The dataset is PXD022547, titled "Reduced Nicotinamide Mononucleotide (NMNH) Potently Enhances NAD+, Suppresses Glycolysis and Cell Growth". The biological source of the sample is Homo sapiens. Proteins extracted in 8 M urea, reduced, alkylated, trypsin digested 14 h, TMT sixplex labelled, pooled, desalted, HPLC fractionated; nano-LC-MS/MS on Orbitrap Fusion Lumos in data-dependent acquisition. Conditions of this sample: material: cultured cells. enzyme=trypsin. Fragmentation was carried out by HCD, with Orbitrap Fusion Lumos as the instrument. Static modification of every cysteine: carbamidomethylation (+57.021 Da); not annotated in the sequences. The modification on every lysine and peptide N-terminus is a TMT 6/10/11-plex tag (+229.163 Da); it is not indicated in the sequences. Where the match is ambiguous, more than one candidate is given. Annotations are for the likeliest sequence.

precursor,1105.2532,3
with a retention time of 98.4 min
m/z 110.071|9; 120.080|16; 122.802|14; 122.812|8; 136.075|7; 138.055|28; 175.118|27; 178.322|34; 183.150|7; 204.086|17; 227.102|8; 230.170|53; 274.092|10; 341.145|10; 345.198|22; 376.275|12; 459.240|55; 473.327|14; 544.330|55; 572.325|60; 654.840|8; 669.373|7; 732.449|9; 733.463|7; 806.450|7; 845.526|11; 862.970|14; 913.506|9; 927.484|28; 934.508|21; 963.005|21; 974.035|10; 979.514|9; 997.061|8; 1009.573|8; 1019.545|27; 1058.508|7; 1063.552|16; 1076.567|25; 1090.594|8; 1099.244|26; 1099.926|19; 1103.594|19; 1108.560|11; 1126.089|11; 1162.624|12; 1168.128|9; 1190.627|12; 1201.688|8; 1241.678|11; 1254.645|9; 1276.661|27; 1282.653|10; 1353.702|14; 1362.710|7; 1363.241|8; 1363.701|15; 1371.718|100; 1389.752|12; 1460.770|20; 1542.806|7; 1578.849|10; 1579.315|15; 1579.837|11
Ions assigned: {"175.118": "y1 +R", "806.450": "y7", "934.508": "y8 +Q", "1063.552": "y9 +E", "1162.624": "y10 +V", "1276.661": "y11 +N", "1389.752": "y12 +I", "1460.770": "y13 +A", "974.035": "y15^2 +KE", "1009.573": "y16^2 +A", "1103.594": "y18^2 +TS", "1168.128": "y19^2 +E", "1241.678": "y20^2 +F", "1371.718": "y22^2 +PY", "345.198": "b1 +N[Deamidated]", "459.240": "b2 +N", "572.325": "b3 +I", "669.373": "b4 +P", "979.514": "b6 +YF", "1108.560": "b7 +E", "862.970": "b11^2", "927.484": "b12^2 +E", "963.005": "b13^2 +A", "1019.545": "b14^2 +I", "1076.567": "b15^2 +N", "1126.089": "b16^2 +V", "1190.627": "b17^2 +E", "1254.645": "b18^2 +Q", "1363.701": "b20^2 +AF", "1362.710": "y22-18^2", "544.330": "a3", "1099.244": "precursor-18^3", "120.080": "immonium F", "136.075": "immonium Y", "230.170": "tag ion"}
Rank 1: N[Deamidated]NIPYFETSAKEAINVEQAFQTIAR [0.95]
Mods: deamidation on N1; Elemental formula: C143[13C]8H235N35[15N]2O46; Theoretical neutral mass: 3312.7396 Da; Observed mass: 3312.738 Da; Order not fixed by the main ion series: T8-S9, A19-F20, Q21-A24